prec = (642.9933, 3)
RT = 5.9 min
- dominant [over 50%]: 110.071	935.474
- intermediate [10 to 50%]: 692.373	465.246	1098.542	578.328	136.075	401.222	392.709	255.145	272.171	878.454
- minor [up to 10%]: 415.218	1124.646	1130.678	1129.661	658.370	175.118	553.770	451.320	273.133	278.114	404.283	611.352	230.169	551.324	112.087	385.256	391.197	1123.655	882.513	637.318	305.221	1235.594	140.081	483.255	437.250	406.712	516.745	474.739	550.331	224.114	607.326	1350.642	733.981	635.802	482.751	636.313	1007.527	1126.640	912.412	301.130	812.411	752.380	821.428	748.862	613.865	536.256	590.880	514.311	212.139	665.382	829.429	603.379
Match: [+304.2071]-C[+57.0215]INHYGGYLC[+57.0215]LPR - 99%
Molecular formula: C79[13C]7H132N22[15N]2O22S2; Calculated mass: 1925.9565 Da; Mass error: +0.8 ppm; Bond coverage: 11 of 12; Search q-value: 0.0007; From protein: EGF-containing fibulin-like extracellular matrix protein 2 (EFEMP2, O95967); Position in protein: 71-83; Protein's organism: Homo sapiens; Order taken from the database: L9-C10
Ions assigned: 110.071 (imm. H), 112.087 (imm. R-NH3), 136.075 (imm. Y), 175.118 (y1), 255.145 (y2-NH3), 272.171 (y2), 273.133 (internal-HY-CO), 278.114 (internal-YGG), 301.130 (internal-HY), 385.256 (y3), 391.197 (internal-GGYL), 415.218 (b4 2+), 437.250 (a1), 465.246 (b1), 516.745 (b6-NH3 2+), 550.331 (a2), 553.770 (b7 2+), 578.328 (b2), 637.318 (precursor-NH3 3+), 658.370 (y5), 692.373 (b3), 821.428 (y6), 829.429 (b4), 878.454 (y7), 935.474 (y8), 1098.542 (y9), 1235.594 (y10)

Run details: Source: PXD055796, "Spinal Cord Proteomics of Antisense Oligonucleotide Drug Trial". Source species: Homo sapiens. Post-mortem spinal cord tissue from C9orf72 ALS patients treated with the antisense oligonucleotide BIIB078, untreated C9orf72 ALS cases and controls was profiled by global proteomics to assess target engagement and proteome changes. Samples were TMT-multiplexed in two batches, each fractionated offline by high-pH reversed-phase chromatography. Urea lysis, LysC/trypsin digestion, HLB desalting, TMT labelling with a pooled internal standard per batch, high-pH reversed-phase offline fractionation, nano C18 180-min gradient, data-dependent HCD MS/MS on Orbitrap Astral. Recorded for this sample: run type: fraction series; material: spinal cord tissue; extract: high-pH reversed-phase peptide fraction; fraction: 06. The protein sample was treated with trypsin for digestion. Data were collected with HCD fragmentation on Orbitrap Astral.